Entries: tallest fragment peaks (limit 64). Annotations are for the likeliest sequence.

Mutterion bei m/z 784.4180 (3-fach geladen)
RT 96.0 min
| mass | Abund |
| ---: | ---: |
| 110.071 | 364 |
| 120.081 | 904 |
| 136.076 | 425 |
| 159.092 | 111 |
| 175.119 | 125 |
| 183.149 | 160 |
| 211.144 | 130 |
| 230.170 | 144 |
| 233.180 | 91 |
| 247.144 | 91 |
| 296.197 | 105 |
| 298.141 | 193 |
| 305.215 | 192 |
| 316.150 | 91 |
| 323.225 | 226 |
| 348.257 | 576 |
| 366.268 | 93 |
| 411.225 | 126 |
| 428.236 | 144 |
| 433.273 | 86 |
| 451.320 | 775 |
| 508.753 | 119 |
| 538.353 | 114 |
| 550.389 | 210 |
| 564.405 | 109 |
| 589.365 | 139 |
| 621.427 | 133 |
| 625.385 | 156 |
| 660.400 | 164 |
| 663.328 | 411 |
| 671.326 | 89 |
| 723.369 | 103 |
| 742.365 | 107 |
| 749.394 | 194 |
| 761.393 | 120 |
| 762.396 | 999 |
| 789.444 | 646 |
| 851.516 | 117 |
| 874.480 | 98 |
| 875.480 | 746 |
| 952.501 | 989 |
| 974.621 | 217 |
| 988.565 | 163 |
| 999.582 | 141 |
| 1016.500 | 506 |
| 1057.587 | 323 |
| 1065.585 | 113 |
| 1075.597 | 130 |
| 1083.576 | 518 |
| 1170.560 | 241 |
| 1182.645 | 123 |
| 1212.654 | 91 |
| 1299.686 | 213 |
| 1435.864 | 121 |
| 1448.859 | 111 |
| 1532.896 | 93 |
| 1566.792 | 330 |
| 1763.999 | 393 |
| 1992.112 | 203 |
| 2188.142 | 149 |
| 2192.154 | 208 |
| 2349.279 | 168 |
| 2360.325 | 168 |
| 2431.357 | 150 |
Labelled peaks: 175.119: y1 +R, 1016.500: y8, 508.753: y8++, 433.273: b1 +(tmtpro)-Q, 663.328: b3 +DD, 762.396: b4 +V, 875.480: b5 +L, 988.565: b6 +I, 1075.597: b7 +S, 671.326: y5-CH4SO, 742.365: y6-CH4SO, 952.501: y8-CH4SO, 1065.585: y9-CH4SO, 1212.654: y10-CH4SO, 1299.686: y11-CH4SO, 1057.587: b7-H2O, 110.071: immonium H, 120.081: immonium F, 305.215: intact tag
Ranking:
#1 (tmtpro)-QDDVLISFLPLAHM(ox)FER (prob. 0.99)
Modifications: a TMTpro tag on the N-terminus and oxidation on M14
Error: +0.2 ppm
Share of listed intensity explained: 42%
Cleavages seen: 8 of 16

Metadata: Species: Rattus norvegicus. Sample conditions: material: hippocampus; time: aged (70 weeks old at start); tmt mix: ethanol gavage and water gavage rats; fraction: 8. The proteins underwent trypsin digestion. Measured on Q Exactive HF.